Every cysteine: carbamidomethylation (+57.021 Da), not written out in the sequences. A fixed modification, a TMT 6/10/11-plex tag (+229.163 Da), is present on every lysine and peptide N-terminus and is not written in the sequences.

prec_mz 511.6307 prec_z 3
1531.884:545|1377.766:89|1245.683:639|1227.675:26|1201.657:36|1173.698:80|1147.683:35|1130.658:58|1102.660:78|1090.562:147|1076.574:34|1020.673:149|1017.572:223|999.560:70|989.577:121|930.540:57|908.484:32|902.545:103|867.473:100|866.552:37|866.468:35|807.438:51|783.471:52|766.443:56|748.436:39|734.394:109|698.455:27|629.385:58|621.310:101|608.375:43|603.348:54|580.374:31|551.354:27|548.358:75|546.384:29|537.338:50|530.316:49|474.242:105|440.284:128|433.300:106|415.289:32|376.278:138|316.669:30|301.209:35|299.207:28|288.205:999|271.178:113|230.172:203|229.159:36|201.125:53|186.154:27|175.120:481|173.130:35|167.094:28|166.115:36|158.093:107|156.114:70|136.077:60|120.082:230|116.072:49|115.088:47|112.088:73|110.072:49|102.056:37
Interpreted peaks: 112.09 immonium R-NH3; 120.08 immonium F; 158.09 y1-NH3+; 173.13 internal SL-CO; 175.12 y1+; 201.13 internal SL; 229.16 b2++; 230.17 tag ion; 271.18 y2-NH3+; 288.21 y2+; 301.21 b1+; 440.28 b2-NH3+; 537.34 b3-NH3+; 603.35 y5+; 608.38 b4-NH3+; 766.44 b6-NH3+; 783.47 b6+; 807.44 y7+; 902.55 a7+; 908.48 y8+; 930.54 b7+; 989.58 a8+; 999.56 b8-H2O+; 1017.57 b8+; 1076.57 y10+; 1102.66 a9+; 1130.66 b9+; 1227.68 b10-H2O+; 1245.68 b10+
Sequence: ARPATGFSLDLR
Certainty: almost certain, 99%
Chemical formula: C65[13C]4H114N19[15N]O19
Theoretical neutral mass: 1531.8674 Da
Precursor mass error: +1.9 ppm
Explained intensity: 62%
Protein's organism: Cupriavidus necator
Observed mass: 1531.870 Da
Stretches of unproven order: P3-A4

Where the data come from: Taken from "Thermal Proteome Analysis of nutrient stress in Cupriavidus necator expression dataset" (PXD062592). Sample origin: Cupriavidus necator H16. Recorded for this sample: strain: H16; material: cells. Protease for the digest: trypsin. Recorded on Q Exactive. Where isotope peaks gave a fragment's charge, it was converted to its singly charged m/z.